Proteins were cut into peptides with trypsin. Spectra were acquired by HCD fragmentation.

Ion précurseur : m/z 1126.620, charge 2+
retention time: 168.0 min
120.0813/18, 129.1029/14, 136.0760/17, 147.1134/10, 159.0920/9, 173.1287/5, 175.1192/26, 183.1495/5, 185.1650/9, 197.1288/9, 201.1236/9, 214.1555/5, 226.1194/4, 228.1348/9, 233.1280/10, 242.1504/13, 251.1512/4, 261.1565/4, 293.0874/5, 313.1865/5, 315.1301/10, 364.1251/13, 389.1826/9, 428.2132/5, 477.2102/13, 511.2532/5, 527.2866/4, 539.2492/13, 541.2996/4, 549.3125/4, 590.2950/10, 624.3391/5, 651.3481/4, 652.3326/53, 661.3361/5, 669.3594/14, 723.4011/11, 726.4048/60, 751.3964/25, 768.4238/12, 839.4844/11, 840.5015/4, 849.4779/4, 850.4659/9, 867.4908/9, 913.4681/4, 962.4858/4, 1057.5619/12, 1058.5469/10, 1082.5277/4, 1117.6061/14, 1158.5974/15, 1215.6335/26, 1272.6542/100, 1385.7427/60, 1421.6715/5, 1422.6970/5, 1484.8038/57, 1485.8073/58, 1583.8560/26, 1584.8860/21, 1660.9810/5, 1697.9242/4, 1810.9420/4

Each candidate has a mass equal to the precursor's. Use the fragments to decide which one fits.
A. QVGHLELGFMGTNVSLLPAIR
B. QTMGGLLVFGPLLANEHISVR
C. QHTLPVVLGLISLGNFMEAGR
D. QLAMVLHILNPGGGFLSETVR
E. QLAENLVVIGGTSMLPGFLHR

QLAENLVVIGGTSMLPGFLHR, candidate E. How many b and y ions match? 2 for A, 1 for B, 1 for C, 3 for D and 15 for E.

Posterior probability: 90%
Matched peaks:
  120.08 imm. F
  175.12 y1
  214.16 a2
  228.13 internal NL
  242.15 b2
  251.15 internal LH
  313.19 b3
  315.13 internal AEN
  428.21 internal LAEN
  539.25 b5-17
  651.35 b6-18
  652.33 b6-17
  669.36 b6
  726.40 y6
  751.40 b7-17
  768.42 b7
  839.48 y7
  849.48 b8-18
  850.47 b8-17
  867.49 b8
  1057.56 y9
  1117.61 precursor-18^2
  1158.60 y10
  1215.63 y11
  1272.65 y12
  1385.74 y13
  1484.80 y14
  1485.81 y14 13C
  1583.86 y15
  1810.94 b18-17